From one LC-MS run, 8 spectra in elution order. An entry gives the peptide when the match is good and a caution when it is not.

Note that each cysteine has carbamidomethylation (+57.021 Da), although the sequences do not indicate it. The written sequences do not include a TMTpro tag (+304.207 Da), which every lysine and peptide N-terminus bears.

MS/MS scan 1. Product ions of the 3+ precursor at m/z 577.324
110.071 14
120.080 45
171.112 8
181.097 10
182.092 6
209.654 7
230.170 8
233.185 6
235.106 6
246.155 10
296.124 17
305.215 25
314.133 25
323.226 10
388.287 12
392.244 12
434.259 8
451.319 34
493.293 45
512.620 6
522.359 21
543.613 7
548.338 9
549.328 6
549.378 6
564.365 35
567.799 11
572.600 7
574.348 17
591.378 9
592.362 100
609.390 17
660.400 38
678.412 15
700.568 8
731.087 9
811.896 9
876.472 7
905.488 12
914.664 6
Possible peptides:
1. STVPTDFS[-18.0106]SAK (prob. 75%)
2. STVPTDFSS[-18.0106]AK (prob. 10%)
Organism: Homo sapiens
Labelled peaks for the leading candidate:
120.080  imm. F
296.124  int PTD-H2O
305.215  intact tag
314.133  int PTD
392.244  b1
451.319  y1
493.293  b2
522.359  y2
564.365  a3
574.348  b3-H2O
591.378  y3-H2O
592.362  b3
609.390  y3
660.400  y4-H2O
678.412  y4
905.488  b6

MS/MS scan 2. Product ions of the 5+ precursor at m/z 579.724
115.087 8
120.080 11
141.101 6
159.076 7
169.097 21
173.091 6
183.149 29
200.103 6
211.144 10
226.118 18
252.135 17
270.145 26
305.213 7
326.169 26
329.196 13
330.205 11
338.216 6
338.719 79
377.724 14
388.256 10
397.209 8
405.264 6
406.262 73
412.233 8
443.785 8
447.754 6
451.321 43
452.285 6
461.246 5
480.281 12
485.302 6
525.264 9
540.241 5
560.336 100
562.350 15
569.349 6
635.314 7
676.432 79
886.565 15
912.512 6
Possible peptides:
1. TPGPPSAQSSPIDAQPATPLPQK via the M+1 peak (prob. 90%)
PTMs: only the fixed ones | Organism: Homo sapiens | Order taken from the database: P2-G3, P4-A7, Q8-T18, P19-L20, P21-Q22
Labelled peaks:
141.101  int PA-CO
159.076  int SA
169.097  int PA
173.091  int AT
183.149  int PI-CO
200.103  int AQ
211.144  int PI
226.118  int QP
252.135  int PGP
270.145  int PAT
305.213  intact tag
326.169  int PID
330.205  y3-NH3^2
338.719  y3^2
397.209  int PIDA
406.262  b1
443.785  y5^2
451.321  y1
480.281  int PATPL
485.302  b2-H2O
525.264  int PIDAQ
560.336  b3
562.350  y2-NH3
569.349  y8-H2O^2
676.432  y3
886.565  y5
912.512  b7

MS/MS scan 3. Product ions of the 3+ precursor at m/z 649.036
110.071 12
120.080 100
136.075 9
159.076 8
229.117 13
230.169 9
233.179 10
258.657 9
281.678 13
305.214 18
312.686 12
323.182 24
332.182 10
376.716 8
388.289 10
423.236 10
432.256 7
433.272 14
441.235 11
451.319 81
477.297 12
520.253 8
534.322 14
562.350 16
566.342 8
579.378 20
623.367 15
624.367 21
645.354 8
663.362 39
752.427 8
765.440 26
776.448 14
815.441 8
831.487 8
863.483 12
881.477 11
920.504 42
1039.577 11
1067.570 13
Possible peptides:
1. QTELSGFLDAQK (prob. 99%)
PTMs: only the fixed ones | Organism: Homo sapiens | Order taken from the database: D9-A10
Labelled peaks:
120.080  imm. F
229.117  int LD
281.678  y2-NH3^2
305.214  intact tag
433.272  b1
451.319  y1
534.322  b2
562.350  y2-NH3
579.378  y2
645.354  b3-H2O
663.362  b3
765.440  y4
776.448  b4
863.483  b5
920.504  b6
1039.577  a7
1067.570  b7

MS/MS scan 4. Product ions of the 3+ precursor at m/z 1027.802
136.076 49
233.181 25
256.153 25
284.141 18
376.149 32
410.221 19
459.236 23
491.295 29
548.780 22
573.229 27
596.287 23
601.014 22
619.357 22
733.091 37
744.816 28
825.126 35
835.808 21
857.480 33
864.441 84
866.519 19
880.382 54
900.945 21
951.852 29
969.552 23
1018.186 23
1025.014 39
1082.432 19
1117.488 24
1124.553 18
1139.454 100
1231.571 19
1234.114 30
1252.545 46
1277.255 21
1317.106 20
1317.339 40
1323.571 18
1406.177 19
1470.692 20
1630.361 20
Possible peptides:
1. WQMNPYDRGSAFAIGSDGLCCQSR via the M+1 peak (prob. 85%)
PTMs: only the fixed ones | Organism: Homo sapiens | Order taken from the database: M3-N4, P5-Y6, D7-F12, S16-D17, G18-R24
Labelled peaks:
136.076  imm. Y
376.149  int PYD
491.295  b1
619.357  b2
864.441  b4
880.382  y7
1082.432  y9
1124.553  b6
1139.454  y10
1252.545  y11
1323.571  y12

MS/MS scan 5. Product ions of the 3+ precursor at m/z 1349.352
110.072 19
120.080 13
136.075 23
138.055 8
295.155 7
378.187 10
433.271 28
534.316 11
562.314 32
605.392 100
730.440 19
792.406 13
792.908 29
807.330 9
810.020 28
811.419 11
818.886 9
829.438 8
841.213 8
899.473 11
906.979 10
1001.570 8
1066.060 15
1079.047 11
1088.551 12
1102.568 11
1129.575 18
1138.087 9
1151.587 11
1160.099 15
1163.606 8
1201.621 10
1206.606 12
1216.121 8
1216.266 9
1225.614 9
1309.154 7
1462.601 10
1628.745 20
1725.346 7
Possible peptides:
1. QEPVQFGEIGGHTQINYVQWYECGTTIPGK via the M+1 peak (prob. 60%)
Labelled peaks:
110.072  imm. H
120.080  imm. F
136.075  imm. Y
433.271  b1
534.316  a2
562.314  b2
605.392  y3
792.406  b12^2
792.908  b12^2 13C
1151.587  b18^2
1201.621  b8-H2O
1206.606  b19-H2O^2

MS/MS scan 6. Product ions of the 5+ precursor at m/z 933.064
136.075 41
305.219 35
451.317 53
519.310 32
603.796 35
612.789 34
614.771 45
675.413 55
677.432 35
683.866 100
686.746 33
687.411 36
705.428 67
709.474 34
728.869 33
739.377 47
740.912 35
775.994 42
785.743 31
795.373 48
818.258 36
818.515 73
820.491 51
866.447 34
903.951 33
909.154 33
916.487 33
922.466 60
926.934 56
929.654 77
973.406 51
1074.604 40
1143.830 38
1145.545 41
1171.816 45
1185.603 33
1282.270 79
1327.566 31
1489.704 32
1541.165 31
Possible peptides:
1. LTWIPGDAN[-17.0265]NSPITDYVVQFEEDQFQPGVWHDHSK (prob. 10%)
2. LTWIPGDANN[-17.0265]SPITDYVVQFEEDQFQPGVWHDHSK (prob. 10%)
3. LTWIPGDANNSPITDYVVQ[-17.0265]FEEDQFQPGVWHDHSK (prob. 5%)
Labelled peaks for the leading candidate:
136.075  imm. Y
451.317  y1
675.413  y3
677.432  a3
683.866  y9^2
687.411  b3-H2O
705.428  b3
739.377  y10-NH3^2
818.515  b4
929.654  parent-NH3^5
1145.545  y16^2
1489.704  y22-NH3^2

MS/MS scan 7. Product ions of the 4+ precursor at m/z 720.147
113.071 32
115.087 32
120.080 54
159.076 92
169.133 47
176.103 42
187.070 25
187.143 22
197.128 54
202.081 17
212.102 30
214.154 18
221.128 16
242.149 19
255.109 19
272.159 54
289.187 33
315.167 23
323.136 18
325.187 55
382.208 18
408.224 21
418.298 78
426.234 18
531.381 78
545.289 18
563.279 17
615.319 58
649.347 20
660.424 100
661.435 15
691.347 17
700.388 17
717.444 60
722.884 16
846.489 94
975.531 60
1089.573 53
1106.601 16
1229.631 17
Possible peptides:
1. LIESAEELIRDGRYTDATSK via the M+2 peak (prob. 50%)
Labelled peaks:
418.298  b1
531.381  b2
545.289  y7^2
615.319  y19^4
660.424  b3
975.531  b14^2
1089.573  y7
1229.631  y19^2

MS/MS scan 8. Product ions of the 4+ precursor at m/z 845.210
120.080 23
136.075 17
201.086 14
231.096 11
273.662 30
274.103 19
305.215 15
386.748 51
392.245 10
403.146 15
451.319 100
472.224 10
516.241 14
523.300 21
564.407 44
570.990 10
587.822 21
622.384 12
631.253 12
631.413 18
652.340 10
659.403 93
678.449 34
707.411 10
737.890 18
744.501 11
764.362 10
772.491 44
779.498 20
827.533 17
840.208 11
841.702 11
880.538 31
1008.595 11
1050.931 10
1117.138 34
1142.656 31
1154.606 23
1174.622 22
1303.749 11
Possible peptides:
1. SGPLISDAELDAFLTEQYLQTTNIK via the M+2 peak (prob. 90%)
PTMs: only the fixed ones | Organism: Homo sapiens | Order taken from the database: G2-L4, S6-E9, L10-L19
Labelled peaks:
120.080  imm. F
136.075  imm. Y
201.086  int AE
231.096  int TE
274.103  int SDA
305.215  intact tag
392.245  b1
403.146  int SDAE
451.319  y1
564.407  y2
631.413  a4
659.403  b4
678.449  y3
772.491  b5
779.498  y4
840.208  parent-H2O^4
880.538  y5
1008.595  y6
1174.622  b9

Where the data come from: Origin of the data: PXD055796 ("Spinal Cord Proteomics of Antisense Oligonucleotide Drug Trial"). Organism of origin: Homo sapiens. Urea lysis, LysC/trypsin digestion, HLB desalting, TMT labelling with a pooled internal standard per batch, high-pH reversed-phase offline fractionation, nano C18 180-min gradient, data-dependent HCD MS/MS on Orbitrap Astral. The sample: run type: fraction series; material: spinal cord tissue; extract: high-pH reversed-phase peptide fraction; fraction: 87. Proteolysis was carried out with trypsin. Precursors were fragmented using HCD; instrument: Orbitrap Astral.